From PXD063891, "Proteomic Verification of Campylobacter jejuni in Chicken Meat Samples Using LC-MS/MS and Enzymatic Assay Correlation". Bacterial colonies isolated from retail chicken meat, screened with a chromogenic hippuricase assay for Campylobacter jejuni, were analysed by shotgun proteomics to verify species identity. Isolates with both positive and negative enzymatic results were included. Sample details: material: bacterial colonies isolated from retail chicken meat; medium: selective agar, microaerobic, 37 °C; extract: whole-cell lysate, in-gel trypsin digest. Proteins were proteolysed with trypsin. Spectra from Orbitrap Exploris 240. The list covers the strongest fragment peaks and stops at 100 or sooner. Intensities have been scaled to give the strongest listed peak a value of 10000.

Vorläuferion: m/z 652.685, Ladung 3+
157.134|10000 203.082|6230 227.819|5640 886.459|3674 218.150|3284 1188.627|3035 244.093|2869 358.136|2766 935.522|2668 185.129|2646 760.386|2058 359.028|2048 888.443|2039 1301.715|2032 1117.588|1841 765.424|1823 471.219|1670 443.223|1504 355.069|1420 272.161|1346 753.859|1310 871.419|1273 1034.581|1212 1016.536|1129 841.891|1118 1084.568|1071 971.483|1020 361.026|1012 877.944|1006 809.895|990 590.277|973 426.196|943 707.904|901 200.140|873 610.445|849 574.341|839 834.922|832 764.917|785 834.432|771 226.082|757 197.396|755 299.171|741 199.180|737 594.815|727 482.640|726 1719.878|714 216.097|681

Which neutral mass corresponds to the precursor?
It is 1955.033 Da, since (m/z − 1.00728) × 3 gives that value.

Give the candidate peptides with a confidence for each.
- AINENILATKQGLEQDAK (99%)

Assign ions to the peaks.
157.13 -> a2+ | 185.13 -> b2+ | 200.14 -> y2-H2O+ | 216.10 -> int(NE-CO) | 218.15 -> y2+ | 226.08 -> int(NE-H2O) | 244.09 -> int(NE) | 299.17 -> b3+ | 358.14 -> int(NEN) | 443.22 -> y4-H2O+ | 471.22 -> int(INEN) | 590.28 -> y5+ | 594.82 -> y11++ | 707.90 -> y13++ | 760.39 -> y7+ | 764.92 -> y14++ | 871.42 -> y8-NH3+ | 877.94 -> y16-NH3++ | 886.46 -> y16++ | 888.44 -> y8+ | 1016.54 -> y9+ | 1117.59 -> y10+ | 1188.63 -> y11+ | 1301.72 -> y12+

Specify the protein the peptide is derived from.
Methyl-accepting chemotaxis protein (DQX79_06615, A0A5T1SJV1), residues 358 to 375 (other genes whose proteins hold it: 5).